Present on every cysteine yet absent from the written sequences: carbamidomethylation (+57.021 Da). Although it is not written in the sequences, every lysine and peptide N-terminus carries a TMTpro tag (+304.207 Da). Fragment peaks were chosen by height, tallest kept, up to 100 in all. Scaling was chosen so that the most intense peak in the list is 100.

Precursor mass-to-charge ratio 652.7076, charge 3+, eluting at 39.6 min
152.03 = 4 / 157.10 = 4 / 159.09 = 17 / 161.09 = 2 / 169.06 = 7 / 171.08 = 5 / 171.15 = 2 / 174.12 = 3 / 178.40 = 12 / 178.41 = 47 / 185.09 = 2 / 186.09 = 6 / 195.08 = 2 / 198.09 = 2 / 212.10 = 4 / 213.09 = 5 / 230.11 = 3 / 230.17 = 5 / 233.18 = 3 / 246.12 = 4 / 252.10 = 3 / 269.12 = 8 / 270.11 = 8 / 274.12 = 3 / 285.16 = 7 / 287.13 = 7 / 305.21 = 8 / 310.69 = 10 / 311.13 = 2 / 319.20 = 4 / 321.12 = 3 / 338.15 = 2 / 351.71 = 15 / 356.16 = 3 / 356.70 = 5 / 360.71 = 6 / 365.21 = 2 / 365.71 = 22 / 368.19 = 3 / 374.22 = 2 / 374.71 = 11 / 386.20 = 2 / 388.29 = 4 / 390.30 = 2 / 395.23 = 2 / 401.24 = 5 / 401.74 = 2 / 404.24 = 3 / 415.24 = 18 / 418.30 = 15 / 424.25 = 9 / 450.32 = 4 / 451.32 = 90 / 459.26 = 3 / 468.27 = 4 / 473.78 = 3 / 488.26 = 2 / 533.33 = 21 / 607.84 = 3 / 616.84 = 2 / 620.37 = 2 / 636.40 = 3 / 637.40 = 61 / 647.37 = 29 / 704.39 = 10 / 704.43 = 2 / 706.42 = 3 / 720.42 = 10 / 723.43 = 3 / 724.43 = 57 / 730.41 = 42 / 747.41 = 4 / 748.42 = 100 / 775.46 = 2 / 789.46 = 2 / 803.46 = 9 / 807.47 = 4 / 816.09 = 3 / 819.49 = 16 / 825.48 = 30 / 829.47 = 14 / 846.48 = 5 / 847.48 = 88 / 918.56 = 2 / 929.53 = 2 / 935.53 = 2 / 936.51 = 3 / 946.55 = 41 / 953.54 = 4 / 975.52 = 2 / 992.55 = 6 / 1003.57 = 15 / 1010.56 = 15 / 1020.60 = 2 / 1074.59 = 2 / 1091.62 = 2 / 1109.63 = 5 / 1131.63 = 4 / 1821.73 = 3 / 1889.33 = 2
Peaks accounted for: 451.32: y1, 637.40: y2, 319.20: y2^2, 724.43: y3, 825.48: y4, 953.54: y5, 1010.56: y6, 1109.63: y7, 418.30: b1, 533.33: b2, 647.37: b3, 748.42: b4, 847.48: b5, 946.55: b6, 1003.57: b7, 1131.63: b8, 620.37: y2-NH3, 310.69: y2-NH3^2, 706.42: y3-H2O, 807.47: y4-H2O, 404.24: y4-H2O^2, 935.53: y5-H2O, 936.51: y5-NH3, 468.27: y5-H2O^2, 992.55: y6-H2O, 1091.62: y7-H2O, 730.41: b4-H2O, 829.47: b5-H2O, 929.53: b6-NH3, 390.30: a1, 720.42: a4, 819.49: a5, 918.56: a6, 157.10: VG internal, 186.09: GQ internal, 212.10: QT-H2O internal, 230.11: QT internal, 246.12: SW-CO internal, 269.12: GQT-H2O internal, 274.12: SW internal, 285.16: VGQ internal, 287.13: GQT internal, 386.20: VGQT internal, 159.09: W immonium, 305.21: whole tag
Match: LDNTVVGQTSWK [confident, 99%]
Modified residues: only the fixed ones
Calculated monoisotopic mass: 1955.0973 Da
Intensity explained: 73%
Cleavages seen: 11 of 11
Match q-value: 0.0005
Precursor neutral mass: 1955.101 Da

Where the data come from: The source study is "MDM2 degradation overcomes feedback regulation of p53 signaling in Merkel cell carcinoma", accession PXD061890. Species of origin: Homo sapiens. Protease for the digest: trypsin. How were the spectra acquired? On Orbitrap Fusion Lumos, using HCD.